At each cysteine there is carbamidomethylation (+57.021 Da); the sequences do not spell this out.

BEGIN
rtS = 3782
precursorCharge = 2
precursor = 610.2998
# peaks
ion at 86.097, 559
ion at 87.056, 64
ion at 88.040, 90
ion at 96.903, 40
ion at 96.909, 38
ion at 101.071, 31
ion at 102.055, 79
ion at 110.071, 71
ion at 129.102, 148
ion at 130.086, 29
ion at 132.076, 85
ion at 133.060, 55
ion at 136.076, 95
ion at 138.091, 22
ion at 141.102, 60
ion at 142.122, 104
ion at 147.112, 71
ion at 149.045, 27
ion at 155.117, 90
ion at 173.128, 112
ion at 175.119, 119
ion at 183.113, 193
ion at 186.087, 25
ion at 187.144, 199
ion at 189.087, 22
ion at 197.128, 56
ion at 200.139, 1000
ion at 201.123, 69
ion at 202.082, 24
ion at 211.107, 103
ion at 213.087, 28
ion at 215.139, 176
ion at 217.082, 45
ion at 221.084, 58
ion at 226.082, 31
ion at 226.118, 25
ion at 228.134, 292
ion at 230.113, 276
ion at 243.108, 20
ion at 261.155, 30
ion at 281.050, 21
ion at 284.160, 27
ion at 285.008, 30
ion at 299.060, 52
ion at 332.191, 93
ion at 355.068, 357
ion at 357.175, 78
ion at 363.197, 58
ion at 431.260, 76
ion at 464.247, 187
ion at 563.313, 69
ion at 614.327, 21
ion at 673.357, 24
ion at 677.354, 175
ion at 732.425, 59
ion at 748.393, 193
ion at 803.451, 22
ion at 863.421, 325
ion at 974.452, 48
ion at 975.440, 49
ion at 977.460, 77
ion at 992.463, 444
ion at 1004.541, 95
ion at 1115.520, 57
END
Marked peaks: 175.12 = y1 +R, 363.20 = y3 +ST, 464.25 = y4 +T, 563.31 = y5 +V, 677.35 = y6 +N, 748.39 = y7 +A, 863.42 = y8 +D, 992.46 = y9 +E, 228.13 = b2 +NL, 357.18 = b3 +E, 974.45 = y9-18, 975.44 = y9-17, 211.11 = b2-17, 87.06 = a1, 200.14 = a2, 173.13 = int VT-28, 183.11 = int VT-18, 186.09 = int AN, 189.09 = int TS, 201.12 = int VT, 86.10 = imm. L/I, 88.04 = imm. D, 102.06 = imm. E
Suggested sequence: NLEDANVTSTR, probability 0.99
Modifications: none
Chemical formula: C48H82N16O21
Error: +0.8 ppm

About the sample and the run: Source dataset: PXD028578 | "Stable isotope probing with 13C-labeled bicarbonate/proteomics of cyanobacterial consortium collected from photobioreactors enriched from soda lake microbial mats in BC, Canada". Sample conditions: organism: cyanobacterial consortium (Candidatus Phormidium alkaliphilum with heterotrophic bacteria); material: cell pellet; treatment: 13C-bicarbonate (2% 13C); setting: stirred photobioreactor, 16:8 h light:dark. Proteins were cut into peptides with trypsin. Instrument: Q Exactive, HCD.